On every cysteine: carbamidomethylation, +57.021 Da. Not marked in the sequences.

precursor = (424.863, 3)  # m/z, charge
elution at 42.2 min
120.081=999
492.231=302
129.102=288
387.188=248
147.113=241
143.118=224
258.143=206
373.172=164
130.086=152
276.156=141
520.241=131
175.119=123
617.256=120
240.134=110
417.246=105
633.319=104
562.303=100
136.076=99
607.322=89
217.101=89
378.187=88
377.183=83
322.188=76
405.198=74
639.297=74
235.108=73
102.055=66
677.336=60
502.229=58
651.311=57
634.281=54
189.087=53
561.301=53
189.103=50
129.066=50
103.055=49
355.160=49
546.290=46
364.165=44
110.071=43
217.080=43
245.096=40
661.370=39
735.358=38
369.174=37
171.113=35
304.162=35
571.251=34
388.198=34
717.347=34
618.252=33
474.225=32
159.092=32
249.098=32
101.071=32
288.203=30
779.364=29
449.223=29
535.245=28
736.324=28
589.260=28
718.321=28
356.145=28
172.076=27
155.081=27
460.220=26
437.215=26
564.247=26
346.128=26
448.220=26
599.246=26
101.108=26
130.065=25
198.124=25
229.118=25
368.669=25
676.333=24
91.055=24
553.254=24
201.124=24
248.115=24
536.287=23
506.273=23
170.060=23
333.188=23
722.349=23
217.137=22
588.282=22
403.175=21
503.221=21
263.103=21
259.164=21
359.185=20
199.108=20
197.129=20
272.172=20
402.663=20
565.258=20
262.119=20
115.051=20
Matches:
- KEDFNFSEEK | 0.99
PTMs: none; Elemental formula: C56H81N13O21; Calculated mass: 1271.5670 Da; Backbone bonds with an ion: 8 of 9; From protein: Peptidase family M49 (PBR_0117, D8DXT4); Organism: Segatella baroniae; Termini: one end was not made by the enzyme; Order not shown by the fragments: K1-E2
Peaks accounted for: 101.108 a1 | 102.055 E immonium | 120.081 F immonium | 129.102 y1-H2O | 130.086 y1-NH3 | 147.113 y1 | 189.087 int. SE-CO | 217.080 int. SE | 235.108 int. FS | 240.134 b2-H2O | 258.143 b2 | 262.119 int. FN | 263.103 int. DF | 276.156 y2 | 355.160 b3-H2O | 356.145 b3-NH3 | 373.172 b3 | 387.188 y3-H2O | 405.198 y3 | 492.231 y4 | 502.229 b4-H2O | 520.241 b4 | 617.256 b5-NH3 | 634.281 b5 | 639.297 y5

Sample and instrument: Source organism: Segatella baroniae B14. The digesting enzyme was trypsin. MS instrument: Q Exactive HF | fragmentation: HCD.